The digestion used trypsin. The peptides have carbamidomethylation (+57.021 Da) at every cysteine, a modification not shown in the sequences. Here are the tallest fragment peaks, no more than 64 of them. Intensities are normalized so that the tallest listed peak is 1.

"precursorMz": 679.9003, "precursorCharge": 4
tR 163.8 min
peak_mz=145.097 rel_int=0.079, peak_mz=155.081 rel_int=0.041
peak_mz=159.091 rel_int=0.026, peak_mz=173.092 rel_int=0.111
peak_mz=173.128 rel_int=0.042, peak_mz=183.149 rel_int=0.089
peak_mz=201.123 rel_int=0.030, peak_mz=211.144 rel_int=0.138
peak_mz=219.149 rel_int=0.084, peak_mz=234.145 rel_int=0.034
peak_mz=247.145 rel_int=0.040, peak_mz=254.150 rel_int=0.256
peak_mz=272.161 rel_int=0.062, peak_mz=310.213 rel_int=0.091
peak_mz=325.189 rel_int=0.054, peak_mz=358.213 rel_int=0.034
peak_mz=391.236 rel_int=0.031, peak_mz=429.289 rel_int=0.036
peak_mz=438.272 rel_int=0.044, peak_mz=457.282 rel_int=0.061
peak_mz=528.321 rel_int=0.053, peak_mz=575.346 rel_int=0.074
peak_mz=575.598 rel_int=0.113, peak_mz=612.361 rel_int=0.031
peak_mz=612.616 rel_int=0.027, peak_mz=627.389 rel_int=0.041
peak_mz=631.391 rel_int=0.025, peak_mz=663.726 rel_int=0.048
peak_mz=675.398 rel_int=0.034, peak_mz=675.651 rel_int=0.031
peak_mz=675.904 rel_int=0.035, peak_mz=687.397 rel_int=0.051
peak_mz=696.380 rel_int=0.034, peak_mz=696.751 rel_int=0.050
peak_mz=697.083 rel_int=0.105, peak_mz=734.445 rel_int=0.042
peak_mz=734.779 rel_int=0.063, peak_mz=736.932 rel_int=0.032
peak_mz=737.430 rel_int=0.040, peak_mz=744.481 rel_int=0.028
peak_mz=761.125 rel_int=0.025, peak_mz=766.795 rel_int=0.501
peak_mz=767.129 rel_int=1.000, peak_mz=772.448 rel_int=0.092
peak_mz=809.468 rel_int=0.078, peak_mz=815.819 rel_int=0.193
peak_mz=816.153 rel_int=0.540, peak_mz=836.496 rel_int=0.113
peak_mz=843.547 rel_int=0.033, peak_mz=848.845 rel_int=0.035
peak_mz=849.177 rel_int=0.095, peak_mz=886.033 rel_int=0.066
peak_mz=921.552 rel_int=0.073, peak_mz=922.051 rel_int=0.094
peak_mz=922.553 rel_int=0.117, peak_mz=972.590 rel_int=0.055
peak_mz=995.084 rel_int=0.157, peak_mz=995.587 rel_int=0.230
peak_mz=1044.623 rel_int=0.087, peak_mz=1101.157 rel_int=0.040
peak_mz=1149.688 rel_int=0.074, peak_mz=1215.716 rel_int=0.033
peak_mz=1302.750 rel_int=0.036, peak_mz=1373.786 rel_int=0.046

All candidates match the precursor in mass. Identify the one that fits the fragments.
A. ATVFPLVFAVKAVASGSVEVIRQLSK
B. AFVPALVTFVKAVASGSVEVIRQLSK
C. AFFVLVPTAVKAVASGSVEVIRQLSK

A, sequence ATVFPLVFAVKAVASGSVEVIRQLSK.

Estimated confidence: 99%
Matched peaks: 234.145 (y2+); 631.391 (y5+); 744.481 (y6+); 843.547 (y7+); 972.590 (y8+); 1215.716 (y11+); 1302.750 (y12+); 1373.786 (y13+); 687.397 (y13++); 736.932 (y14++); 772.448 (y15++); 836.496 (y16++); 886.033 (y17++); 921.552 (y18++); 995.084 (y19++); 663.726 (y19+++); 1044.623 (y20++); 696.751 (y20+++); 1101.157 (y21++); 734.445 (y21+++); 1149.688 (y22++); 766.795 (y22+++); 815.819 (y23+++); 848.845 (y24+++); 173.092 (b2+); 272.161 (b3+); 457.282 (y4-H2O+); 155.081 (b2-H2O+); 254.150 (b3-H2O+); 145.097 (a2+); 675.398 (precursor-H2O++++); 675.651 (precursor-NH3++++); 173.128 (int TV-CO); 183.149 (int PL-CO); 201.123 (int TV); 211.144 (int PL); 219.149 (int VF-CO); 247.145 (int VF); 310.213 (int PLV); 358.213 (int FPL); 528.321 (int PLVFA); 627.389 (int PLVFAV); 675.904 (precursor-NH3++++ iso1); 697.083 (y20+++ iso1); 734.779 (y21+++ iso1); 737.430 (y14++ iso1); 767.129 (y22+++ iso1); 816.153 (y23+++ iso1); 849.177 (y24+++ iso1); 922.051 (y18++ iso1); 922.553 (y18++ iso2); 995.587 (y19++ iso1)